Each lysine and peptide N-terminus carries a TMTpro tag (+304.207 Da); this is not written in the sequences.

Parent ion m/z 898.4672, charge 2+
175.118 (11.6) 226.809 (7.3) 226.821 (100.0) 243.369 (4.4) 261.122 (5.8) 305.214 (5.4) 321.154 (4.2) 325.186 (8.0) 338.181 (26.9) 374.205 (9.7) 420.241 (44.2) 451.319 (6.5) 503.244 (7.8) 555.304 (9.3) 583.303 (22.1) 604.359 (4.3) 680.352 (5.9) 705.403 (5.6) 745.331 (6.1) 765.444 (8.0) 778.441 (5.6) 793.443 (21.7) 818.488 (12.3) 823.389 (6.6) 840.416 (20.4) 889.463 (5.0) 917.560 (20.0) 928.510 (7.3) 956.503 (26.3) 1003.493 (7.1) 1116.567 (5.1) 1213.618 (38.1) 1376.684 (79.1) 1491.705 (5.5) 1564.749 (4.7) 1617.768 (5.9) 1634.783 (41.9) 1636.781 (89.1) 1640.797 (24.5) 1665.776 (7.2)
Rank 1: DYPLYPYLEYR
ID confidence: secure, 99%
Elemental formula: C81[13C]7H123N15[15N]2O23 | Calculated monoisotopic mass: 1794.9153 Da | Mass error: +2.5 ppm | Intensity explained: 51% | Cleavages seen: 7 of 10 | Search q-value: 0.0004 | Neutral mass: 1794.920 Da
Interpreted peaks: 175.118 = y1, 261.122 = internal YP, 305.214 = whole tag, 321.154 = y2-NH3, 338.181 = y2, 374.205 = internal YPL, 420.241 = b1, 503.244 = internal PYLE, 555.304 = a2, 583.303 = b2, 680.352 = b3, 765.444 = a4, 793.443 = b4, 823.389 = y6-NH3, 840.416 = y6, 889.463 = precursor-H2O^2, 928.510 = a5, 956.503 = b5, 1003.493 = y7, 1116.567 = y8, 1213.618 = y9, 1376.684 = y10

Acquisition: Proteolytic enzyme: trypsin. Which instrument? Orbitrap Fusion Lumos.